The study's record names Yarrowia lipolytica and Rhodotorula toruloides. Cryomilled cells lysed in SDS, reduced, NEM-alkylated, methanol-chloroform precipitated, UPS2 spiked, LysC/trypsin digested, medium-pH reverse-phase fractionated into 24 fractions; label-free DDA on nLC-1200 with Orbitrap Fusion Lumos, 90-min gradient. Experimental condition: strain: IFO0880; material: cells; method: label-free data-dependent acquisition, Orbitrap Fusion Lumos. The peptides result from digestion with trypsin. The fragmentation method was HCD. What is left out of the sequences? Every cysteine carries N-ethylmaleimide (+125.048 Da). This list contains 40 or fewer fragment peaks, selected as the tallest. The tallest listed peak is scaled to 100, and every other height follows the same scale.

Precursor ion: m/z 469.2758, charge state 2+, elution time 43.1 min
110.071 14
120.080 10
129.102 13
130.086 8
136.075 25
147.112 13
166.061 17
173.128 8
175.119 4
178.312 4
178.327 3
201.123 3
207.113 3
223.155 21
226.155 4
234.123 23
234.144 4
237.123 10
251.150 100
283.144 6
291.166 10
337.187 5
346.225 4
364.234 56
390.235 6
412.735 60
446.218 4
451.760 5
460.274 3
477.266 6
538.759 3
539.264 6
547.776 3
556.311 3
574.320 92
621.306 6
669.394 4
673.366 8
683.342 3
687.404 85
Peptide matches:
1. LHLPSVGSK (prob. 99%)
Modifications: none
Elemental formula: C42H72N12O12
Theoretical neutral mass: 936.5393 Da
Share of listed intensity explained: 75%
Observed mass: 936.537 Da
Peak identities:
147.11,y1 +K
234.14,y2 +S
291.17,y3 +G
390.24,y4 +V
477.27,y5 +S
574.32,y6 +P
687.40,y7 +L
412.74,y8++ +H
251.15,b2 +LH
364.23,b3 +L
129.10,y1-H2O
130.09,y1-NH3
556.31,y6-H2O
669.39,y7-H2O
346.23,b3-H2O
223.16,a2
460.27,precursor-H2O++
110.07,immonium H